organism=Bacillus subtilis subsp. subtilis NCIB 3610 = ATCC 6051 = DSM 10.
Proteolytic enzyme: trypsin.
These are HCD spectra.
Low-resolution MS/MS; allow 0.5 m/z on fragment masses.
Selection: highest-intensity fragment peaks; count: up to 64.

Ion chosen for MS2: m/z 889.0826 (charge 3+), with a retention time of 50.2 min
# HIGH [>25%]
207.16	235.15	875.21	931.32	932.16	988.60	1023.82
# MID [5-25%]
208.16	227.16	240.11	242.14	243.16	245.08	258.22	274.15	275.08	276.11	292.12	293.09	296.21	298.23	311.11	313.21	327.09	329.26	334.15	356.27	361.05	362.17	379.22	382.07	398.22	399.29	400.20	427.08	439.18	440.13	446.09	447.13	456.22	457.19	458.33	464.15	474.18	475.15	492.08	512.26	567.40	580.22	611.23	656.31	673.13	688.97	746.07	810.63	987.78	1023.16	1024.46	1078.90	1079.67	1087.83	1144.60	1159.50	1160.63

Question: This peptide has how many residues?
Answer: Number of residues: 23.

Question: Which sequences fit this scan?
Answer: SFGSLQAILEEDTDYRGSEQYEK
Match probability: 0.99
Close rivals: nothing close

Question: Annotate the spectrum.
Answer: a2 (207.16); b2 (235.15); y2-H2O (258.22); b3-H2O (274.15); y2 (276.11); b3 (292.12); b4-H2O (361.05); b4-H2O iso1 (362.17); b4 (379.22); y3 (439.18); b5-H2O (474.18); y4 (567.40); y9^2+ (580.22); y12^2+ (746.07); y13^2+ (810.63); y14^2+ (875.21); y15^2+ (931.32); y16^2+ (987.78); y17^2+ (1023.82); y18^2+ (1087.83); y9 (1159.50)

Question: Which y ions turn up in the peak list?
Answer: y2, y3, y4, y9, y12, y13, y14, y15, y16, y17 and y18.

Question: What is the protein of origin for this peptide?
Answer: Dimodular nonribosomal peptide synthase (dhbF, P45745), residues 172 to 194.

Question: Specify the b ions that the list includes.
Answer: b2, b3 and b4.

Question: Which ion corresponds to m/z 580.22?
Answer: The m/z 580.22 peak is y9^2+, meaning the last 9 residues (YRGSEQYEK), charge 2+.